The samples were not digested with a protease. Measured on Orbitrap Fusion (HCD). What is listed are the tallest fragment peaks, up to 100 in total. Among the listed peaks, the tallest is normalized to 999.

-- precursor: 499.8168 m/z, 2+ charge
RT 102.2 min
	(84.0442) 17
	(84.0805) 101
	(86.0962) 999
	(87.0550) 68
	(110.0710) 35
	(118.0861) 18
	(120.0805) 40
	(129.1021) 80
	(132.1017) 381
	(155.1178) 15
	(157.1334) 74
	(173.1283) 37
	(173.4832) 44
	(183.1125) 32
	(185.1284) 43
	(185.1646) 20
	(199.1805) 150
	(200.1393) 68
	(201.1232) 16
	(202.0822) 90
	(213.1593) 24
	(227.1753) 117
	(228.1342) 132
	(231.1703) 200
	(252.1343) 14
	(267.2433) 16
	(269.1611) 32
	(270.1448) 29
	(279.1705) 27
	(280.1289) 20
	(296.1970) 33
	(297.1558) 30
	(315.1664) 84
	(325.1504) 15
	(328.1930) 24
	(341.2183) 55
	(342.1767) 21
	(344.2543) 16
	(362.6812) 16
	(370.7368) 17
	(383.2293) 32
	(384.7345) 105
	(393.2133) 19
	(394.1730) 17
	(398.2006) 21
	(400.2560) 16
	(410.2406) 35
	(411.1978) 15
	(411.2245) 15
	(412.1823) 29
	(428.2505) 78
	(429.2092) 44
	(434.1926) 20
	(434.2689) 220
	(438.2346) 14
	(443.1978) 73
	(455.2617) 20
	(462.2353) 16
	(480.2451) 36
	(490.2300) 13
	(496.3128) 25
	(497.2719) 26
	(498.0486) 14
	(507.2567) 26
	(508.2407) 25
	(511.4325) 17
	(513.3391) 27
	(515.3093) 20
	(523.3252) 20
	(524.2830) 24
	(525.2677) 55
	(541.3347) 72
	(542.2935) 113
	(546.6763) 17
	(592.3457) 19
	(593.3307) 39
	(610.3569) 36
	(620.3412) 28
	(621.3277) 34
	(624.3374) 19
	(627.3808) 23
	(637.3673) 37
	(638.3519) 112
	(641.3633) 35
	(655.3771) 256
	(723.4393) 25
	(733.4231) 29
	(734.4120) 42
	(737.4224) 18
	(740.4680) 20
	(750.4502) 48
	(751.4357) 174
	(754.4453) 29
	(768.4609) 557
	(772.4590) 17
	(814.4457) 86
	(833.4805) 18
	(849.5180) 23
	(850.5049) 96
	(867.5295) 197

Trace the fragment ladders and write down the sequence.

Precursor neutral mass is 997.619 Da (m/z 499.8168, charge state 2+).

y ladder as read from the C-terminus, with water plus a proton (19.018) as the base:
y1 132.1017: +113.0839 = L/I
y2 231.1703: +99.0686 = V
y3 344.2543: +113.0840 = L/I
y? 772.4590: +428.2047 = a gap (residues unknown)
Step from the last y ion to MH+: 226.17 = tentatively L/I + L/I

Starting from a proton (1.007), the b series reads from the N-terminus:
b2 227.1753: +226.1680 = tentatively L/I + L/I
b4 428.2505: +201.0752 = a gap, perhaps N + S
b5 541.3347: +113.0842 = L/I
b6 655.3771: +114.0424 = N
b7 768.4609: +113.0838 = L/I
b8 867.5295: +99.0686 = V
MH+ less water exceeds the last b ion by 113.09, corresponding to L/I

So far the sequence reads <gap 226.1680><gap 201.0752>LNLVL, with masses in place of the unread parts. Any L could be I.

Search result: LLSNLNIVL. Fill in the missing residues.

226.1680 Da is LL, whose residues add up to 226.168.
201.0752 Da is SN, whose residues add up to 201.075.
Its calculated mass is 997.617 Da, and the precursor gives 997.619.

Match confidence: almost certain
Explained peaks:
| m/z | ion |
|---|---|
| 86.0962 | imm L/I |
| 768.4609 | b7 |
| 132.1017 | y1 |
| 655.3771 | b6 |
| 231.1703 | y2 |
| 867.5295 | b8 |
| 751.4357 | b7-NH3 |
| 199.1805 | a2 |
| 228.1342 | int. NL |
| 227.1753 | b2 |
| 638.3519 | b6-NH3 |
| 850.5049 | b8-NH3 |
| 202.0822 | int. SN |
| 315.1664 | int. LSN |
| 428.2505 | b4 |
| 541.3347 | b5 |
| 87.0550 | imm N |
| 200.1393 | int. NL-CO |
| 341.2183 | int. LNI |
| 750.4502 | b7-H2O |
| 429.2092 | int. SNLN |
| 173.1283 | int. LS-CO |
| 637.3673 | b6-H2O |
| 410.2406 | b4-H2O |
| 296.1970 | b3-H2O |
| 183.1125 | int. LS-H2O |
| 297.1558 | int. LSN-H2O |
| 754.4453 | y7-H2O |
| 513.3391 | a5 |
| 213.1593 | y2-H2O |
| 849.5180 | b8-H2O |
| 627.3808 | a6 |
| 342.1767 | int. NLN |
| 455.2617 | int. NLNI |
| 740.4680 | a7 |
| 523.3252 | b5-H2O |
| 772.4590 | y7 |
| 201.1232 | int. LS |
| 400.2560 | a4 |
| 344.2543 | y3 |
| 411.2245 | b4-NH3 |